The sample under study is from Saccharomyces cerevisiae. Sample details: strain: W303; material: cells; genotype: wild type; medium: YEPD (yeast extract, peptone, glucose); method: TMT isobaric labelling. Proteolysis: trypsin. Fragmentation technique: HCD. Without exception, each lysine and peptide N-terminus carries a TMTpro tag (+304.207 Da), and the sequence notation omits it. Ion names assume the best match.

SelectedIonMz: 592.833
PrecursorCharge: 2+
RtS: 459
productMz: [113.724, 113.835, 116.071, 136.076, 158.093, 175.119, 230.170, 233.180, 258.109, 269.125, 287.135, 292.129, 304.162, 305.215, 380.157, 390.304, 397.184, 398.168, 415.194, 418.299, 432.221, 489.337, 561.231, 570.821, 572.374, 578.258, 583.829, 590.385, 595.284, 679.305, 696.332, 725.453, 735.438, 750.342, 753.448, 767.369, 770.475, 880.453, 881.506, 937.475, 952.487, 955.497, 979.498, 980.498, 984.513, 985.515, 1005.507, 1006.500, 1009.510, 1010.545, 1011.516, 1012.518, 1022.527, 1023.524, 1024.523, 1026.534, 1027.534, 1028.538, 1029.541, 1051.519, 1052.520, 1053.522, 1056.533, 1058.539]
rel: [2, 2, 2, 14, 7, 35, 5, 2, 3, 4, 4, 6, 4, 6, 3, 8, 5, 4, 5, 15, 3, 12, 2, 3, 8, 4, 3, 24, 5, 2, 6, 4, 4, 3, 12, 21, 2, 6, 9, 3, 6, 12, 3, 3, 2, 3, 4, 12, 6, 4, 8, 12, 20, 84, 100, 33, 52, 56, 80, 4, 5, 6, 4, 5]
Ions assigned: y1+ 175.12 | y2+ 304.16 | y3+ 432.22 | y4+ 595.28 | y5+ 696.33 | y6+ 767.37 | b1+ 418.30 | b2+ 489.34 | b3+ 590.39 | b4+ 753.45 | b5+ 881.51 | b6+ 1010.55 | y1-NH3+ 158.09 | y2-NH3+ 287.14 | y3-NH3+ 415.19 | y4-NH3+ 578.26 | y5-NH3+ 679.31 | y6-NH3+ 750.34 | b3-H2O+ 572.37 | b4-H2O+ 735.44 | a1+ 390.30 | a4+ 725.45 | prec-H2O++ 583.83 | immonium Y 136.08 | whole tag 305.22
Candidates, best first:
1. IATYQER (confidence 0.99)
Modifications: only the fixed ones
Bonds covered: 6 of 6
Neutral mass: 1183.651 Da
Order not fixed by the main ion series: none